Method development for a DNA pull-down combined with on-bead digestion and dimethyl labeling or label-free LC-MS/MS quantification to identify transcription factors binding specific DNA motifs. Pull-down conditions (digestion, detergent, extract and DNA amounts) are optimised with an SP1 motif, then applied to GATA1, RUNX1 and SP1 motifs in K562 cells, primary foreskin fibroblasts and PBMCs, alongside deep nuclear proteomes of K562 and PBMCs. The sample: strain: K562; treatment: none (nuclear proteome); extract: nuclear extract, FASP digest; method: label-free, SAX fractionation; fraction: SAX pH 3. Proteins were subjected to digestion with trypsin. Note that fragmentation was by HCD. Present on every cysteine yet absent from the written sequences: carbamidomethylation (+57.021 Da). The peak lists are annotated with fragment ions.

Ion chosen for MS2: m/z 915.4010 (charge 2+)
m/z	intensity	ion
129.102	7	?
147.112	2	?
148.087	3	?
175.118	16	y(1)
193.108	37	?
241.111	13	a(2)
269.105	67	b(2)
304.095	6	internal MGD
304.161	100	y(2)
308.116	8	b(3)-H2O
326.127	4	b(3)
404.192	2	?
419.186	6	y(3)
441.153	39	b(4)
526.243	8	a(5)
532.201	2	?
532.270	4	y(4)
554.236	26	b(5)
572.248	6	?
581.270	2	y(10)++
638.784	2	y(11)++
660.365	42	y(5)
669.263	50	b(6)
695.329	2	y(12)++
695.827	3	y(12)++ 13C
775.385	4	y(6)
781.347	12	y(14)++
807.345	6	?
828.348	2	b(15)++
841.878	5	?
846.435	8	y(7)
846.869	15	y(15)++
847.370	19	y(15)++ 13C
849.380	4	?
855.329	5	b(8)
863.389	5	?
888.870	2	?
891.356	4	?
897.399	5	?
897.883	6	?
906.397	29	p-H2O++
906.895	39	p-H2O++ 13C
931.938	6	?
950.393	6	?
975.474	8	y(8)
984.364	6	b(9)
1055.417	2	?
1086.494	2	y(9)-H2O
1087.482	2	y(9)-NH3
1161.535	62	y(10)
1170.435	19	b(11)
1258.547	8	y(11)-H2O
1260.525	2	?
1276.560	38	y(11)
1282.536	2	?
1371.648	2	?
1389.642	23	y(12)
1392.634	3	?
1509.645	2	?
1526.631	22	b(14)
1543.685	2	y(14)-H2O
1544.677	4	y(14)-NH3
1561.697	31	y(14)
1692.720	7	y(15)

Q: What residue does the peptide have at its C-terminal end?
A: That is arginine (R).

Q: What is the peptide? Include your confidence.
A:
- HMGDLN[Deamidated]GEEADKLDER, confident

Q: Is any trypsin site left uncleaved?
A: It contains 1, located after K12.

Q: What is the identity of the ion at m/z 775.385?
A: That's y(6) at m/z 775.385, in other words the last 6 residues (DKLDER), charge 1+.

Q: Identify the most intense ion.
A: mz=304.161; ion=y(2); description=the last 2 residues (ER), charge 1+

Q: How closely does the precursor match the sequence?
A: Calculated m/z 915.4022 implies an error of -1.3 ppm.